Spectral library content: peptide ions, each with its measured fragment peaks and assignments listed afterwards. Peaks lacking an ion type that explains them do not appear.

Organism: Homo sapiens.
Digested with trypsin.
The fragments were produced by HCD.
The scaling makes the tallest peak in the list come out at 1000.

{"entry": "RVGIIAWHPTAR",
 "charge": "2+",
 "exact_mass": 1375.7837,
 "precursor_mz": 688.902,
 "peaks": [[175.119, 1000, "y(1)"], [110.071, 653, "immonium H"], [933.544, 380, "b(8)"], [427.230, 336, "y(4)-NH3"], [905.549, 293, "a(8)"], [444.257, 280, "y(4)"], [796.484, 216, "b(7)"], [157.109, 202, "y(1)-H2O"], [159.092, 202, "immonium W"], [1220.696, 184, "y(11)"], [838.434, 174, "y(7)"], [768.489, 174, "a(7)"], [680.888, 157, "precursor-NH3++ isotope"], [112.087, 151, "immonium R-NH3"], [680.385, 149, "precursor-NH3++"], [1121.622, 149, "y(10)"], [270.145, 131, "internal PTA"], [951.515, 126, "y(8)"], [767.393, 116, "y(6)"]]}
Confidence: 0.99